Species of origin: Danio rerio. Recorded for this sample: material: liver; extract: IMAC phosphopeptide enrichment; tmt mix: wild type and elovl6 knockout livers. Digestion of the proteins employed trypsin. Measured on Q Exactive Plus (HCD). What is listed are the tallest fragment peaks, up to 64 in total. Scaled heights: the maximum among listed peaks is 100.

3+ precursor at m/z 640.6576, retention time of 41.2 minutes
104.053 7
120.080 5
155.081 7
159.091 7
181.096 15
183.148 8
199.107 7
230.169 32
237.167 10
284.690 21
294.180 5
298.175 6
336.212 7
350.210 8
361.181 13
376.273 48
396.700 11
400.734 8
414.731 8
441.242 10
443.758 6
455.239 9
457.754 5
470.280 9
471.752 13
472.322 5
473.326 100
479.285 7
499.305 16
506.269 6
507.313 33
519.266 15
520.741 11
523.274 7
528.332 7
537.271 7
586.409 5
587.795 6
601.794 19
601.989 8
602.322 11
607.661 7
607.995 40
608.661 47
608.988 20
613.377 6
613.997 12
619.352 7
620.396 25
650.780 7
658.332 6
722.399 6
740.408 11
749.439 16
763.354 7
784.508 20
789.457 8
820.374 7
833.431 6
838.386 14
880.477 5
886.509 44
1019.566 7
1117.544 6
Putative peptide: [TMT6plex]-RLS[Phospho]MENMELMK[TMT6plex]
Confidence: almost certain, 99%
Other contenders: none found
Modified residues: a TMT 6/10/11-plex tag on the N-terminus, phosphorylation on S3 and a TMT 6/10/11-plex tag on K11 | Elemental formula: C72[13C]8H141N18[15N]2O25PS3 | Calculated mass: 1918.9486 Da | Precursor error: +1.3 ppm | Share of listed intensity explained: 35% | From protein: G protein signaling modulator 2, like isoform X1 (gpsm2l, A0AB32TAD2) | Species: Danio rerio
Ion assignments: y1 = 376.273; y2 = 507.313; y3 = 620.396; y4 = 749.439; y5 = 880.477; b6++ = 520.741; b8++ = 650.780; b3-H3PO4++ = 284.690; b4-H3PO4++ = 350.210; b5-H3PO4++ = 414.731; b6-H3PO4++ = 471.752; b7-H3PO4++ = 537.271; b8-H3PO4++ = 601.794; b9-H3PO4++ = 658.332; prec-H3PO4+++ = 607.995; Imm-M = 104.053; whole tag = 230.169